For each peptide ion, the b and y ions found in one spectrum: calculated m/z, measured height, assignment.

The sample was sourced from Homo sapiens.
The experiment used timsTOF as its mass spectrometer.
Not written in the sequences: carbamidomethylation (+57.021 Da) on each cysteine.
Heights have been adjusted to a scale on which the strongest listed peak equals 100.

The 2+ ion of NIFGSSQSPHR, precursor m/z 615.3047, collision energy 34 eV
409.231 (I=64) [y3]
432.224 (I=44) [b4]
496.263 (I=58) [y4]
624.321 (I=31) [y5]
711.353 (I=65) [y6]
798.385 (I=54) [y7]
855.407 (I=100) [y8]
1002.475 (I=59) [y9]
1115.559 (I=63) [y10]

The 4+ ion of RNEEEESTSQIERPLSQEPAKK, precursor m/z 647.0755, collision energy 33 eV
265.122 (I=73) [b4^2]
275.208 (I=39) [y2]
394.164 (I=59) [b6^2]
400.194 (I=56) [b3]
443.298 (I=39) [y4]
499.287 (I=48) [y9^2]
529.237 (I=61) [b4]
572.340 (I=21) [y5]
577.338 (I=63) [y10^2]
641.859 (I=57) [y11^2]
658.279 (I=65) [b5]
698.401 (I=74) [y12^2]
700.399 (I=36) [y6]
762.431 (I=86) [y13^2]
787.322 (I=41) [b6]
787.431 (I=34) [y7]
805.947 (I=70) [y14^2]
856.471 (I=58) [y15^2]
874.354 (I=29) [b7]
899.987 (I=100) [y16^2]
943.448 (I=35) [b16^2]
964.508 (I=31) [y17^2]
975.401 (I=18) [b8]
997.568 (I=31) [y9]
1007.477 (I=36) [b17^2]
1062.433 (I=28) [b9]

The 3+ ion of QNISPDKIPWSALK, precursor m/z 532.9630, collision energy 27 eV
243.109 (I=58) [b2]
351.203 (I=100) [y6^2]
356.193 (I=41) [b3]
418.266 (I=83) [y4]
443.225 (I=30) [b4]
497.272 (I=93) [b9^2]
529.306 (I=51) [y9^2]
577.832 (I=82) [y10^2]
604.345 (I=28) [y5]
621.348 (I=90) [y11^2]
655.305 (I=68) [b6]
701.398 (I=89) [y6]
725.888 (I=37) [b13^2]
734.912 (I=82) [y13^2]
814.482 (I=54) [y7]

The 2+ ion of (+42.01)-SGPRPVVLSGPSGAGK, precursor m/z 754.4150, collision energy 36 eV
275.171 (I=75) [y3]
440.225 (I=33) [b4]
516.278 (I=48) [y6]
573.299 (I=61) [y7]
660.331 (I=55) [y8]
735.415 (I=51) [b7]
773.415 (I=30) [y9]
848.499 (I=100) [b8]
872.484 (I=77) [y10]
935.531 (I=53) [b9]
992.552 (I=52) [b10]
1068.605 (I=22) [y12]
1176.637 (I=50) [b12]
1233.659 (I=31) [b13]
1304.696 (I=39) [b14]

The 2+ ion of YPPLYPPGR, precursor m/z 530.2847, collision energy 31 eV
261.123 (I=93) [b2]
329.193 (I=52) [y3]
426.246 (I=52) [y4]
471.260 (I=34) [b4]
589.309 (I=100) [y5]
634.324 (I=47) [b5]
702.393 (I=58) [y6]
731.376 (I=36) [b6]
799.446 (I=99) [y7]

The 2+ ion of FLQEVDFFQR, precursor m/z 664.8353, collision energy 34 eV
303.178 (I=28) [y2]
389.218 (I=39) [b3]
450.246 (I=50) [y3]
518.261 (I=35) [b4]
597.314 (I=32) [y4]
617.329 (I=20) [b5]
712.341 (I=100) [y5]
732.356 (I=18) [b6]
811.410 (I=76) [y6]
940.452 (I=84) [y7]
1068.511 (I=64) [y8]
1181.595 (I=21) [y9]

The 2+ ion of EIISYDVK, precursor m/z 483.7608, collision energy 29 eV
243.134 (I=19) [b2]
246.181 (I=15) [y2]
361.208 (I=17) [y3]
524.271 (I=24) [y4]
611.304 (I=100) [y5]
724.388 (I=56) [y6]
837.472 (I=17) [y7]

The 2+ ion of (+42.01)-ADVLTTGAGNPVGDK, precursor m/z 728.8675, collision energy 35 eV
229.082 (I=34) [b2]
319.161 (I=24) [y3]
328.150 (I=100) [b3]
418.230 (I=14) [y4]
441.234 (I=32) [b4]
515.282 (I=53) [y5]
542.282 (I=21) [b5]
629.325 (I=24) [y6]
686.347 (I=13) [y7]
700.351 (I=13) [b7]
757.384 (I=14) [y8]
771.388 (I=29) [b8]
814.405 (I=41) [y9]
828.410 (I=20) [b9]
915.453 (I=73) [y10]
942.453 (I=25) [b10]
1016.501 (I=52) [y11]
1039.505 (I=18) [b11]
1129.585 (I=10) [y12]
1138.574 (I=21) [b12]
1228.653 (I=18) [y13]

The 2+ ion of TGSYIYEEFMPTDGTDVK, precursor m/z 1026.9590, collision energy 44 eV
246.108 (I=100) [b3]
246.181 (I=87) [y2]
409.172 (I=72) [b4]
462.256 (I=38) [y4]
519.277 (I=53) [y5]
522.256 (I=62) [b5]
634.304 (I=53) [y6]
685.319 (I=71) [b6]
735.352 (I=62) [y7]
814.362 (I=69) [b7]
832.405 (I=79) [y8]
943.404 (I=46) [b8]
963.445 (I=62) [y9]
1090.473 (I=69) [b9]
1110.514 (I=38) [y10]
1221.513 (I=30) [b10]
1239.556 (I=43) [y11]
1368.599 (I=29) [y12]
1419.614 (I=32) [b12]
1531.662 (I=32) [y13]
1534.641 (I=44) [b13]

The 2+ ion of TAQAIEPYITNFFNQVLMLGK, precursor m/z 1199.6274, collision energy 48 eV
372.188 (I=100) [b4]
448.259 (I=44) [y4]
485.272 (I=41) [b5]
561.343 (I=40) [y5]
614.314 (I=33) [b6]
874.430 (I=18) [b8]
902.513 (I=63) [y8]
987.515 (I=45) [b9]
1049.581 (I=37) [y9]
1088.562 (I=59) [b10]
1310.693 (I=47) [y11]